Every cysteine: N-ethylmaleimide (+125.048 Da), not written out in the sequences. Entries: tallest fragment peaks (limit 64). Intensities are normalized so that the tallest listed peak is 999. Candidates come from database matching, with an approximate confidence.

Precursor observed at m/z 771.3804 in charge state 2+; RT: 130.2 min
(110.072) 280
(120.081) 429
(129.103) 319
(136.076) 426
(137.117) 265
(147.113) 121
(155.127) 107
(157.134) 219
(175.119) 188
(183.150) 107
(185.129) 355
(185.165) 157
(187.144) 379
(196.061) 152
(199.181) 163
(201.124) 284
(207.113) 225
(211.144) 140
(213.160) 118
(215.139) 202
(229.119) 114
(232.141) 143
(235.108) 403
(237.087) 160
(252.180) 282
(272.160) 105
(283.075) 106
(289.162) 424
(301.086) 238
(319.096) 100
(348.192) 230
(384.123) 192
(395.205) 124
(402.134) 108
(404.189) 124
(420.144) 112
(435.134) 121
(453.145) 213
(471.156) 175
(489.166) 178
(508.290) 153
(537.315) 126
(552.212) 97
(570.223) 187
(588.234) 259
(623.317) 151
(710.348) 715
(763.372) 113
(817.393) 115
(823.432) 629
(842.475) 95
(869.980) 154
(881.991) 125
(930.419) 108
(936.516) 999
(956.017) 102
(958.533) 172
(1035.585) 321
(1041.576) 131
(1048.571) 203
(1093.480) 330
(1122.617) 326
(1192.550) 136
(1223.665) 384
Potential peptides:
1. (+42.01)-EM(+15.99)TSVLISDLYGR (fair, 80%)
Neutral mass: 1540.746 Da
Peak annotations:
(110.072) 280 <n/a>
(120.081) 429 <n/a>
(129.103) 319 <n/a>
(136.076) 426 <Imm-Y>
(137.117) 265 <n/a>
(147.113) 121 <n/a>
(155.127) 107 <n/a>
(157.134) 219 <n/a>
(175.119) 188 <y1>
(183.150) 107 <n/a>
(185.129) 355 <n/a>
(185.165) 157 <n/a>
(187.144) 379 <n/a>
(196.061) 152 <n/a>
(199.181) 163 <n/a>
(201.124) 284 <n/a>
(207.113) 225 <n/a>
(211.144) 140 <n/a>
(213.160) 118 <n/a>
(215.139) 202 <n/a>
(229.119) 114 <n/a>
(232.141) 143 <y2>
(235.108) 403 <n/a>
(237.087) 160 <n/a>
(252.180) 282 <n/a>
(272.160) 105 <n/a>
(283.075) 106 <n/a>
(289.162) 424 <n/a>
(301.086) 238 <b2-H2O>
(319.096) 100 <b2>
(348.192) 230 <n/a>
(384.123) 192 <n/a>
(395.205) 124 <y3>
(402.134) 108 <b3-H2O>
(404.189) 124 <n/a>
(420.144) 112 <b3>
(435.134) 121 <n/a>
(453.145) 213 <n/a>
(471.156) 175 <n/a>
(489.166) 178 <b4-H2O>
(508.290) 153 <y4>
(537.315) 126 <n/a>
(552.212) 97 <n/a>
(570.223) 187 <n/a>
(588.234) 259 <b5-H2O>
(623.317) 151 <y5>
(710.348) 715 <y6>
(763.372) 113 <n/a>
(817.393) 115 <n/a>
(823.432) 629 <y7>
(842.475) 95 <n/a>
(869.980) 154 <n/a>
(881.991) 125 <n/a>
(930.419) 108 <n/a>
(936.516) 999 <y8>
(956.017) 102 <n/a>
(958.533) 172 <n/a>
(1035.585) 321 <y9>
(1041.576) 131 <n/a>
(1048.571) 203 <n/a>
(1093.480) 330 <n/a>
(1122.617) 326 <y10>
(1192.550) 136 <n/a>
(1223.665) 384 <y11>

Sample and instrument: organism=Drosophila melanogaster. Sample conditions: strain: S2R+; material: cells; silac mix: Hakai knockdown (heavy) vs lacZ control knockdown (light), forward. Proteolytic enzyme: trypsin. Fragmentation was carried out by HCD, with Q Exactive Plus as the instrument.